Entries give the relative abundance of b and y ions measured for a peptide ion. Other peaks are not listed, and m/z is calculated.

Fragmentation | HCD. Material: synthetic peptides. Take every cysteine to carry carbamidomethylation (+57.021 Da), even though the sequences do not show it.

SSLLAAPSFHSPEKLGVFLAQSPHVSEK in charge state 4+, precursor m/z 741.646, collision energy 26
• 147.113,106 <y1>
• 175.071,146 <b2>
• 288.155,523 <b3>
• 348.687,58 <y6++>
• 363.187,177 <y3>
• 401.239,245 <b4>
• 472.277,129 <b5>
• 491.751,41 <y9++>
• 543.314,91 <b6>
• 548.293,29 <y10++>
• 590.325,74 <y16+++>
• 599.315,30 <y5>
• 621.828,50 <y11++>
• 671.362,40 <y12++>
• 696.367,291 <y6>
• 697.372,132 <y19+++>
• 699.872,78 <y13++>
• 746.395,44 <y20+++>
• 756.414,126 <y14++>
• 775.406,44 <y21+++>
• 783.400,259 <y7>
• 807.757,855 <y22+++>
• 831.436,653 <y23+++>
• 855.115,999 <y24+++>
• 892.810,528 <y25+++>
• 911.458,201 <y8>
• 930.504,215 <y26+++>
• 933.510,94 <y17++>
• 934.999,48 <b18++>
• 977.026,81 <y18++>
• 982.495,273 <y9>
• 1045.555,74 <y19++>
• 1095.579,100 <y10>
• 1242.648,79 <y11>

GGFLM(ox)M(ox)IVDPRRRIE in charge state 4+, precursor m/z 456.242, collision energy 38
• 115.050,28 <b2>
• 148.060,8 <y1>
• 243.821,3 <y5+++>
• 262.119,28 <b3>
• 276.172,276 <y6+++>
• 287.177,3 <y4++>
• 385.232,4 <y9+++>
• 413.754,999 <y6++>
• 417.246,14 <y3>
• 434.243,6 <y10+++>
• 471.267,11 <y7++>
• 483.255,11 <y11+++>
• 520.802,41 <y8++>
• 520.950,6 <y12+++>
• 573.347,12 <y4>
• 577.344,64 <y9++>
• 650.861,29 <y10++>
• 724.379,9 <y11++>
• 826.501,6 <y6>

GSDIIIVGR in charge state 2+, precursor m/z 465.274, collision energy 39
• 145.061,74 <b2>
• 175.119,222 <y1>
• 232.140,175 <y2>
• 260.088,343 <b3>
• 331.209,284 <y3>
• 373.172,90 <b4>
• 444.293,761 <y4>
• 486.256,10 <b5>
• 557.377,999 <y5>
• 670.461,164 <y6>
• 785.488,106 <y7>

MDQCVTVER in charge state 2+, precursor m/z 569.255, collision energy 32
• 175.119,301 <y1>
• 247.075,240 <b2>
• 302.177,12 <y5++>
• 304.162,227 <y2>
• 375.133,205 <b3>
• 382.192,25 <y6++>
• 403.230,229 <y3>
• 446.221,58 <y7++>
• 504.278,999 <y4>
• 535.164,83 <b4>
• 603.346,662 <y5>
• 634.232,33 <b5>
• 763.377,958 <y6>
• 891.435,374 <y7>
• 1006.462,414 <y8>

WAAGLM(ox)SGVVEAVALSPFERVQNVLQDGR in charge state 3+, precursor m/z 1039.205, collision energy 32
• 175.119,62 <y1>
• 232.140,999 <y2>
• 258.124,724 <b2>
• 329.161,275 <b3>
• 347.167,31 <y3>
• 386.182,219 <b4>
• 475.226,32 <y4>
• 499.266,221 <b5>
• 588.310,46 <y5>
• 592.828,68 <y10++>
• 646.302,75 <b6>
• 657.350,12 <y11++>
• 687.378,25 <y6>
• 733.334,33 <b7>
• 779.410,161 <y13++>
• 801.421,35 <y7>
• 822.926,238 <y14++>
• 879.468,130 <y15++>
• 889.424,52 <b9>
• 914.987,351 <y16++>
• 929.480,26 <y8>
• 964.521,197 <y17++>
• 988.492,28 <b10>
• 1000.040,338 <y18++>
• 1028.548,55 <y9>
• 1064.561,397 <y19++>
• 1114.095,501 <y20++>
• 1117.535,14 <b11>
• 1163.629,110 <y21++>
• 1184.649,27 <y10>
• 1192.140,354 <y22++>
• 1235.656,442 <y23++>
• 1264.652,33 <b24++>
• 1309.174,141 <y24++>
• 1358.677,15 <b14>
• 1365.716,29 <y25++>
• 1394.227,64 <y26++>
• 1429.745,43 <y27++>

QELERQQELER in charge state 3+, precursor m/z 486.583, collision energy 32
• 175.119,215 <y1>
• 209.126,7 <y3++>
• 258.108,40 <b2>
• 304.162,98 <y2>
• 328.672,24 <b5++>
• 371.193,9 <b3>
• 392.701,31 <b6++>
• 417.246,260 <y3>
• 479.757,433 <y7++>
• 544.278,605 <y8++>
• 546.288,223 <y4>
• 600.820,999 <y9++>
• 642.315,20 <b10++>
• 656.336,99 <b5>
• 665.341,244 <y10++>
• 674.347,88 <y5>
• 784.395,73 <b6>
• 802.405,68 <y6>

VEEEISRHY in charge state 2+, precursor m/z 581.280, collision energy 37
• 182.081,79 <y1>
• 229.118,584 <b2>
• 319.140,225 <y2>
• 338.182,22 <y5++>
• 358.161,105 <b3>
• 402.704,38 <y6++>
• 467.225,66 <y7++>
• 475.241,89 <y3>
• 487.203,49 <b4>
• 531.746,110 <y8++>
• 562.273,595 <y4>
• 675.357,480 <y5>
• 804.400,520 <y6>
• 843.421,106 <b7>
• 933.442,999 <y7>
• 980.480,36 <b8>
• 1062.485,449 <y8>